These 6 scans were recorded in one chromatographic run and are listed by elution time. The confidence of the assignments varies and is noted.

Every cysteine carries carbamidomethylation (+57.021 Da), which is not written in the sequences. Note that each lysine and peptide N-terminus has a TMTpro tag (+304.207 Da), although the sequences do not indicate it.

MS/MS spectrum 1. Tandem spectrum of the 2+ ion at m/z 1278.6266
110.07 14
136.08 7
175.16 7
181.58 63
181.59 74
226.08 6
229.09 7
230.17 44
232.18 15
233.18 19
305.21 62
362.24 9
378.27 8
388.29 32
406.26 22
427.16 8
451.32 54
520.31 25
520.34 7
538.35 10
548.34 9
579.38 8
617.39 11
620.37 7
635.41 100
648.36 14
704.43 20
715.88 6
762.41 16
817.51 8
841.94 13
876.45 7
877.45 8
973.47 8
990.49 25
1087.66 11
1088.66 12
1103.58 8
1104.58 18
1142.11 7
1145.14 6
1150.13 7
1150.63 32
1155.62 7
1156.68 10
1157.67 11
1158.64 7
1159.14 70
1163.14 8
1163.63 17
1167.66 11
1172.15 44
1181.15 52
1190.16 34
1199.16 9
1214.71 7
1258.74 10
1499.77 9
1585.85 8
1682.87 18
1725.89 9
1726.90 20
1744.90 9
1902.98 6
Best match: TNQNNNITS[+79.9663]RNIS[+79.9663]PSK
Posterior probability: 65%
Competing matches: TNQNNNIT[+79.9663]SRNIS[+79.9663]PSK, 30%
The doubt is over which residue is modified.
What each peak is, assuming the first:
110.07 14 ?
136.08 7 ?
175.16 7 ?
181.58 63 ?
181.59 74 ?
226.08 6 ?
229.09 7 ?
230.17 44 ?
232.18 15 ?
233.18 19 ?
305.21 62 tag ion
362.24 9 ?
378.27 8 a1
388.29 32 ?
406.26 22 b1
427.16 8 ?
451.32 54 y1
520.31 25 b2
520.34 7 y2-H2O
538.35 10 y2
548.34 9 ?
579.38 8 ?
617.39 11 y3-H2O
620.37 7 a3
635.41 100 y3
648.36 14 b3
704.43 20 y4-H3PO4
715.88 6 ?
762.41 16 b4
817.51 8 y5-H3PO4
841.94 13 ?
876.45 7 b5
877.45 8 ?
973.47 8 b6-NH3
990.49 25 b6
1087.66 11 y7-H3PO4
1088.66 12 y7-H3PO4 isotope
1103.58 8 b7
1104.58 18 ?
1142.11 7 ?
1145.14 6 ?
1150.13 7 ?
1150.63 32 ?
1155.62 7 ?
1156.68 10 ?
1157.67 11 ?
1158.64 7 ?
1159.14 70 ?
1163.14 8 ?
1163.63 17 ?
1167.66 11 ?
1172.15 44 ?
1181.15 52 ?
1190.16 34 ?
1199.16 9 ?
1214.71 7 ?
1258.74 10 ?
1499.77 9 ?
1585.85 8 ?
1682.87 18 ?
1725.89 9 ?
1726.90 20 ?
1744.90 9 ?
1902.98 6 ?

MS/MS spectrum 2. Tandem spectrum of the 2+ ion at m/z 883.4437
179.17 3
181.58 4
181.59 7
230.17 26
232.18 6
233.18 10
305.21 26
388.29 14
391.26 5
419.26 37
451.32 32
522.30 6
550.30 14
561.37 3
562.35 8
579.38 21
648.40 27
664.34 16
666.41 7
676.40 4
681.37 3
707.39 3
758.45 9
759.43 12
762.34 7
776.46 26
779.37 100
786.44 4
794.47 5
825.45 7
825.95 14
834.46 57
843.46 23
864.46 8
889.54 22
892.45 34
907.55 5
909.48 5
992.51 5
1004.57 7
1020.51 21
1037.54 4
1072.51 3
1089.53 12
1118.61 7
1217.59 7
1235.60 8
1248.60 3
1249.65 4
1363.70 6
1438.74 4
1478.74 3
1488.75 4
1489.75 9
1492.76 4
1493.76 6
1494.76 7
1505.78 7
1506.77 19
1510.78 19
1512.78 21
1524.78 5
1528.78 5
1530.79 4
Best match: NMNDIQS[+79.9663]QK
Posterior probability: 99%
Competing matches: none in contention
What each peak is:
179.17 3 ?
181.58 4 ?
181.59 7 ?
230.17 26 ?
232.18 6 ?
233.18 10 ?
305.21 26 tag ion
388.29 14 ?
391.26 5 a1
419.26 37 b1
451.32 32 y1
522.30 6 a2
550.30 14 b2
561.37 3 y2-H2O
562.35 8 y2-NH3
579.38 21 y2
648.40 27 y3-H3PO4
664.34 16 b3
666.41 7 ?
676.40 4 ?
681.37 3 ?
707.39 3 ?
758.45 9 ?
759.43 12 ?
762.34 7 b4-NH3
776.46 26 y4-H3PO4
779.37 100 b4
786.44 4 ?
794.47 5 ?
825.45 7 ?
825.95 14 ?
834.46 57 p-H3PO4^2
843.46 23 ?
864.46 8 a5
889.54 22 y5-H3PO4
892.45 34 b5
907.55 5 ?
909.48 5 ?
992.51 5 a6
1004.57 7 y6-H3PO4
1020.51 21 b6
1037.54 4 ?
1072.51 3 ?
1089.53 12 b7-H3PO4
1118.61 7 y7-H3PO4
1217.59 7 b8-H3PO4
1235.60 8 ?
1248.60 3 ?
1249.65 4 y8-H3PO4
1363.70 6 ?
1438.74 4 ?
1478.74 3 ?
1488.75 4 ?
1489.75 9 ?
1492.76 4 ?
1493.76 6 ?
1494.76 7 ?
1505.78 7 ?
1506.77 19 ?
1510.78 19 ?
1512.78 21 ?
1524.78 5 ?
1528.78 5 ?
1530.79 4 ?

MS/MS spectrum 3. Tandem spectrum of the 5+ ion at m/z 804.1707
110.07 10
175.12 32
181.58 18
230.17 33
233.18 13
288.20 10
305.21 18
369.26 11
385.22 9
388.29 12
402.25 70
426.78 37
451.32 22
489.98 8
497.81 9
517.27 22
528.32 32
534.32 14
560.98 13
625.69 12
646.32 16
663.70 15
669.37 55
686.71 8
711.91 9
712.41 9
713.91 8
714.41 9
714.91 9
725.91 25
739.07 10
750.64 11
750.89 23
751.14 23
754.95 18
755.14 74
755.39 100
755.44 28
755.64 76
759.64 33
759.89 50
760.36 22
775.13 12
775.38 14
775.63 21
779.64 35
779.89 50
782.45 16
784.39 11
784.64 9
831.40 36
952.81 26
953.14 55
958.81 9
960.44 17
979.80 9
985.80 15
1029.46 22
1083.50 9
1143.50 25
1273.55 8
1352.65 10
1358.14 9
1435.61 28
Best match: KQENNDILTT[+79.9663]NNNDYS[+79.9663]HDNSNDNHK
Posterior probability: 15%
Competing matches: KQENNDILTTNNNDYS[+79.9663]HDNS[+79.9663]NDNHK, 15%; KQENNDILT[+79.9663]TNNNDYS[+79.9663]HDNSNDNHK, 10%; KQENNDILTTNNNDY[+79.9663]S[+79.9663]HDNSNDNHK, 10%
The doubt is over which residue is modified.
What each peak is, assuming the first:
110.07 10 imm. H
175.12 32 ?
181.58 18 ?
230.17 33 ?
233.18 13 ?
288.20 10 ?
305.21 18 tag ion
369.26 11 b1^2
385.22 9 ?
388.29 12 ?
402.25 70 ?
426.78 37 ?
451.32 22 y1
489.98 8 ?
497.81 9 b3^2
517.27 22 ?
528.32 32 ?
534.32 14 ?
560.98 13 ?
625.69 12 ?
646.32 16 ?
663.70 15 ?
669.37 55 b6^2
686.71 8 ?
711.91 9 ?
712.41 9 ?
713.91 8 ?
714.41 9 ?
714.91 9 ?
725.91 25 b7^2
739.07 10 ?
750.64 11 ?
750.89 23 ?
751.14 23 ?
754.95 18 ?
755.14 74 ?
755.39 100 ?
755.44 28 ?
755.64 76 ?
759.64 33 ?
759.89 50 ?
760.36 22 ?
775.13 12 ?
775.38 14 ?
775.63 21 ?
779.64 35 ?
779.89 50 ?
782.45 16 b8^2
784.39 11 ?
784.64 9 ?
831.40 36 ?
952.81 26 ?
953.14 55 ?
958.81 9 ?
960.44 17 ?
979.80 9 ?
985.80 15 ?
1029.46 22 b20^3
1083.50 9 ?
1143.50 25 ?
1273.55 8 ?
1352.65 10 ?
1358.14 9 ?
1435.61 28 ?

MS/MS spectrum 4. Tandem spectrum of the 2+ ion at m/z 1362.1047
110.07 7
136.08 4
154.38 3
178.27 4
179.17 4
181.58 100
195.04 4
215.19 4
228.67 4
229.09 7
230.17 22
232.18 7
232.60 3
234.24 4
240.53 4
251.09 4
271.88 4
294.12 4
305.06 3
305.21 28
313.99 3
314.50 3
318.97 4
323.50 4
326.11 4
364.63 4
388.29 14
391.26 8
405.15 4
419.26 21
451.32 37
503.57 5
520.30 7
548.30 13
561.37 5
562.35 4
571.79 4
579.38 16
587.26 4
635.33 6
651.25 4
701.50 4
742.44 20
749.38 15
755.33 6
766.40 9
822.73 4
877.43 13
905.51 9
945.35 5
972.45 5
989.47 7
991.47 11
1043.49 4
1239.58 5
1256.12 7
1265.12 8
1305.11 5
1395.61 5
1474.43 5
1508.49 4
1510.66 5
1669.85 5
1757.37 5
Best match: NESNQNS[+79.9663]S[+79.9663]HENIYYQK
Posterior probability: 98%
Competing matches: none in contention
What each peak is:
110.07 7 imm. H
136.08 4 imm. Y
154.38 3 ?
178.27 4 ?
179.17 4 ?
181.58 100 ?
195.04 4 ?
215.19 4 ?
228.67 4 ?
229.09 7 ?
230.17 22 ?
232.18 7 ?
232.60 3 ?
234.24 4 ?
240.53 4 ?
251.09 4 ?
271.88 4 ?
294.12 4 ?
305.06 3 ?
305.21 28 tag ion
313.99 3 ?
314.50 3 ?
318.97 4 ?
323.50 4 ?
326.11 4 ?
364.63 4 ?
388.29 14 ?
391.26 8 a1
405.15 4 ?
419.26 21 b1
451.32 37 y1
503.57 5 ?
520.30 7 a2
548.30 13 b2
561.37 5 y2-H2O
562.35 4 y2-NH3
571.79 4 ?
579.38 16 y2
587.26 4 ?
635.33 6 b3
651.25 4 ?
701.50 4 ?
742.44 20 y3
749.38 15 b4
755.33 6 ?
766.40 9 ?
822.73 4 ?
877.43 13 b5
905.51 9 y4
945.35 5 ?
972.45 5 ?
989.47 7 ?
991.47 11 b6
1043.49 4 ?
1239.58 5 ?
1256.12 7 ?
1265.12 8 ?
1305.11 5 ?
1395.61 5 ?
1474.43 5 ?
1508.49 4 ?
1510.66 5 ?
1669.85 5 ?
1757.37 5 ?

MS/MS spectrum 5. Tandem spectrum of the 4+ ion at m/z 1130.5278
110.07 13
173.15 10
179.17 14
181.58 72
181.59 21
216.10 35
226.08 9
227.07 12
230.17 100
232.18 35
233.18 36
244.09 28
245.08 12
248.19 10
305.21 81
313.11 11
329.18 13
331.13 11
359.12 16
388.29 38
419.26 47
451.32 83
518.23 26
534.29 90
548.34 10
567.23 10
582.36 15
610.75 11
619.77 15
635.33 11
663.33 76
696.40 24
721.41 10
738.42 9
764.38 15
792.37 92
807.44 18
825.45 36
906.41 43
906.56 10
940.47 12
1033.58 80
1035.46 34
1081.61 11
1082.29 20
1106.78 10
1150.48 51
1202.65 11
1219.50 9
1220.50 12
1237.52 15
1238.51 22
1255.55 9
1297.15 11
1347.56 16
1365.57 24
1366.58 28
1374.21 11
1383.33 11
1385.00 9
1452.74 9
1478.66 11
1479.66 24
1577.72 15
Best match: NDEENEDSQLVTNEGS[+79.9663]DKDAS[+79.9663]TKDENMK
Posterior probability: 55%
Competing matches: NDEENEDSQLVTNEGS[+79.9663]DKDAST[+79.9663]KDENMK, 15%; NDEENEDSQLVT[+79.9663]NEGSDKDAS[+79.9663]TKDENMK, 15%; NDEENEDSQLVT[+79.9663]NEGS[+79.9663]DKDASTKDENMK, 5%
The doubt is over which residue is modified.
What each peak is, assuming the first:
110.07 13 ?
173.15 10 ?
179.17 14 ?
181.58 72 ?
181.59 21 ?
216.10 35 int SQ
226.08 9 int EN-H2O
227.07 12 int DE-H2O
230.17 100 ?
232.18 35 ?
233.18 36 ?
244.09 28 int EN
245.08 12 int DE
248.19 10 ?
305.21 81 tag ion
313.11 11 int DSQ-H2O
329.18 13 int SQL
331.13 11 int DSQ
359.12 16 int NED
388.29 38 ?
419.26 47 b1
451.32 83 y1
518.23 26 ?
534.29 90 b2
548.34 10 int DK
567.23 10 ?
582.36 15 y2
610.75 11 ?
619.77 15 ?
635.33 11 a3
663.33 76 b3
696.40 24 y3
721.41 10 ?
738.42 9 ?
764.38 15 a4
792.37 92 b4
807.44 18 y4-H2O
825.45 36 y4
906.41 43 b5
906.56 10 ?
940.47 12 y5
1033.58 80 ?
1035.46 34 b6
1081.61 11 ?
1082.29 20 ?
1106.78 10 ?
1150.48 51 b7
1202.65 11 ?
1219.50 9 b8-H2O
1220.50 12 b8-H2O isotope
1237.52 15 b8
1238.51 22 b8 isotope
1255.55 9 ?
1297.15 11 ?
1347.56 16 b9-H2O
1365.57 24 b9
1366.58 28 b9 isotope
1374.21 11 ?
1383.33 11 ?
1385.00 9 ?
1452.74 9 ?
1478.66 11 b10
1479.66 24 ?
1577.72 15 b11

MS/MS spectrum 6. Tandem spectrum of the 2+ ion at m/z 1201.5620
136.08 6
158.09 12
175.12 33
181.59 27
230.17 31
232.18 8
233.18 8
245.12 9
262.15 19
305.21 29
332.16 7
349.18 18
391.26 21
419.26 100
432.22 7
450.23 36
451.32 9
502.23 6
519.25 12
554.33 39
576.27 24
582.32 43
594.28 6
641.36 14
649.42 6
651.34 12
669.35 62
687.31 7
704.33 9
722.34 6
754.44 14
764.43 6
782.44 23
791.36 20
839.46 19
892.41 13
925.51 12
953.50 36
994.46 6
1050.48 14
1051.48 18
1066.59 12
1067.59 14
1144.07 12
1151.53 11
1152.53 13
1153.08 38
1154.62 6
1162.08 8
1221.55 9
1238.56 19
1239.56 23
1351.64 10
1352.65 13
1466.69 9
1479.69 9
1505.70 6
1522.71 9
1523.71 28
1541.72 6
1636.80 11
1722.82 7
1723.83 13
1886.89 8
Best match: NYSLGNLSTGTTSQGS[+79.9663]TSSR
Posterior probability: 65%
Competing matches: NYSLGNLSTGTTSQGST[+79.9663]SSR, 15%; NYSLGNLSTGTTS[+79.9663]QGSTSSR, 10%
The doubt is over which residue is modified.
What each peak is, assuming the first:
136.08 6 imm. Y
158.09 12 y1-NH3
175.12 33 y1
181.59 27 ?
230.17 31 ?
232.18 8 ?
233.18 8 ?
245.12 9 y2-NH3
262.15 19 y2
305.21 29 tag ion
332.16 7 y3-NH3
349.18 18 y3
391.26 21 a1
419.26 100 b1
432.22 7 y4-H2O
450.23 36 y4
451.32 9 ?
502.23 6 ?
519.25 12 y5-H3PO4
554.33 39 a2
576.27 24 y6-H3PO4
582.32 43 b2
594.28 6 ?
641.36 14 a3
649.42 6 ?
651.34 12 b3-H2O
669.35 62 b3
687.31 7 ?
704.33 9 y7-H3PO4
722.34 6 ?
754.44 14 a4
764.43 6 b4-H2O
782.44 23 b4
791.36 20 y8-H3PO4
839.46 19 b5
892.41 13 y9-H3PO4
925.51 12 a6
953.50 36 b6
994.46 6 ?
1050.48 14 y11-H3PO4
1051.48 18 y11-H3PO4 isotope
1066.59 12 b7
1067.59 14 b7 isotope
1144.07 12 ?
1151.53 11 y12-H3PO4
1152.53 13 y12-H3PO4 isotope
1153.08 38 ?
1154.62 6 ?
1162.08 8 ?
1221.55 9 ?
1238.56 19 y13-H3PO4
1239.56 23 y13-H3PO4 isotope
1351.64 10 y14-H3PO4
1352.65 13 y14-H3PO4 isotope
1466.69 9 ?
1479.69 9 ?
1505.70 6 ?
1522.71 9 y16-H3PO4
1523.71 28 ?
1541.72 6 ?
1636.80 11 ?
1722.82 7 y18-H3PO4
1723.83 13 y18-H3PO4 isotope
1886.89 8 ?

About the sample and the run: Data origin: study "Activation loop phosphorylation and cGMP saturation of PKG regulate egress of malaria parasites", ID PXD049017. Material from Plasmodium falciparum 3D7 was analysed. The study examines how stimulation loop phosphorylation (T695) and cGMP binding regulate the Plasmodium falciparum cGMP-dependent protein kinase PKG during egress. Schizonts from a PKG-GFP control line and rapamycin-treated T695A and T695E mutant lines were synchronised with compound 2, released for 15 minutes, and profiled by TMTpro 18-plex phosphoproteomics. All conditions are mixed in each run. The sample: strain: 3D7; material: schizonts; treatment: compound 2 for 2 h then washout for 15 min; extract: phosphopeptides (SMOAC TiO2 and Fe-NTA), high pH reversed-phase fraction; tmt mix: PKG-GFP control, pkg T695A and pkg T695E lines (rapamycin treated), 3 biological x 2 technical replicates; fraction: 4. The sample was digested using trypsin. Mass spectrometer Orbitrap Eclipse, fragmentation HCD.